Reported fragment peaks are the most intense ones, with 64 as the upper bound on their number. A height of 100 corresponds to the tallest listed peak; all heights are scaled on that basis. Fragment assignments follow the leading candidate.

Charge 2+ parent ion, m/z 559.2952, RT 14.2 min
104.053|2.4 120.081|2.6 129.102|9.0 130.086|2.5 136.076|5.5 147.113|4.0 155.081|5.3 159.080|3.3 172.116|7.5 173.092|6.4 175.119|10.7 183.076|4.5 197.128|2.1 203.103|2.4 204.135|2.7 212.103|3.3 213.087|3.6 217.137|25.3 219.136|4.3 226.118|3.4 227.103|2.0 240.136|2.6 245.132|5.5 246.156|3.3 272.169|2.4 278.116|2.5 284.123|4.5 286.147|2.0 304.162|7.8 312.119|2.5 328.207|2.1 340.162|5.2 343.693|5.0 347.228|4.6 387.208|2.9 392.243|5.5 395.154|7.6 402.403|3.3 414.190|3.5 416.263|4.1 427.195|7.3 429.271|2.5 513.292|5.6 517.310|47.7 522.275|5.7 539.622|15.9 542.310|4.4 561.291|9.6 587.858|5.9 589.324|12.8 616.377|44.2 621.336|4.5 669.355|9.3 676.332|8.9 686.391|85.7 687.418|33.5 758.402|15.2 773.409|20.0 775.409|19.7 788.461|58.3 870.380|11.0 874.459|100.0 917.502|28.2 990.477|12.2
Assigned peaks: 788.46 = y7+ | 517.31 = y4+ | 616.38 = y5+ | 687.42 = y6+ | 917.50 = y8+ | 175.12 = y1+ | 173.09 = a2+ | 183.08 = b2-H2O+ | 416.26 = y3+ | 312.12 = b3-H2O+
Best candidate: EAETAVTQLR (prob. 0.99)
Modifications: none
Precursor error: -1.5 ppm
Matched intensity: 32%
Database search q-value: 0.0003
Protein match: Uncharacterized protein (CHLRE_06g278255v5, A0A2K3DPC8)
Residues: 867-876
Species: Chlamydomonas reinhardtii
Precursor neutral mass: 1116.576 Da

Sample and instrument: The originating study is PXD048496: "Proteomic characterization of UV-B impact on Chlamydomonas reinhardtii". Species: Chlamydomonas reinhardtii. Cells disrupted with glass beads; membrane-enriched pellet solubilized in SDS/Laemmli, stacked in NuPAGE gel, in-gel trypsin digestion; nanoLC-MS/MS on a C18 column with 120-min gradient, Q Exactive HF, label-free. For digestion, trypsin was used. Instrument for these spectra: Q Exactive HF.